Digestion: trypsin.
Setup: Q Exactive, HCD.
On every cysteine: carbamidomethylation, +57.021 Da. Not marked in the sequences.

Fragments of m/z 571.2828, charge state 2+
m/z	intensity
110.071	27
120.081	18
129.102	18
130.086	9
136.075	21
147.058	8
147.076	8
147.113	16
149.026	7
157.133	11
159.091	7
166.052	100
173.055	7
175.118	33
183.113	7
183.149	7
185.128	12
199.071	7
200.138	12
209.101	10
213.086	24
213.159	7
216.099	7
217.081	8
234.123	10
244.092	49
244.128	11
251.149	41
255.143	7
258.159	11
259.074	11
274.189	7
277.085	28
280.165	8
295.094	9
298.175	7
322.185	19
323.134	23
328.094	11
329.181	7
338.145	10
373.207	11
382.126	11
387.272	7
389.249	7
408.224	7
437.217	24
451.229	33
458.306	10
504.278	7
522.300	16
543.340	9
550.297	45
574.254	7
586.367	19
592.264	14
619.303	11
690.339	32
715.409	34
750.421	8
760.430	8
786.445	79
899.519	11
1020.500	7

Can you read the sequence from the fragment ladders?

The precursor appears at m/z 571.2828 with charge 2+; its neutral mass is 1140.551 Da.

The y series is read from the C-terminus and starts from water plus a proton (19.018):
y1 166.052: +147.034 = M(+15.99)
y2 295.094: +129.042 = E
y3 382.126: +87.032 = S
y5 592.264: +210.138 = a mass that would fit L/I + P
MH+ - last y ion: 549.29 = a stretch of undetermined residues

b series, read from the N-terminus, starting from a proton (1.007):
b2 251.149: +250.142 = a mass that would fit H + L/I
b3 322.185: +71.036 = A
b4 451.229: +129.044 = E
b5 550.297: +99.068 = V
b7 760.430: +210.133 = a mass that would fit L/I + P
The whole peptide (MH+ - H2O) lies 363.12 above the last b ion, matching a stretch of undetermined residues

So far the sequence reads {250.142}AEV{210.133}SEM[Oxidation], with masses in place of the unread parts.

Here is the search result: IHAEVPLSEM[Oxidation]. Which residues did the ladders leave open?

The gap of 250.142 is IH, calculated 250.143.
The gap of 210.133 is PL, calculated 210.137.
The whole peptide comes to 1140.549 Da, against 1140.551 measured.

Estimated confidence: 0.99
Peak assignments: y1 = 166.052, y2 = 295.094, y3 = 382.126, y5 = 592.264, b2 = 251.149, b3 = 322.185, b4 = 451.229, b5 = 550.297, b7 = 760.430, y2-H2O = 277.085, y5-H2O = 574.254, a5 = 522.300, int(PLS-H2O) = 280.165, int(PLS) = 298.175, int(HAE) = 338.145, immonium H = 110.071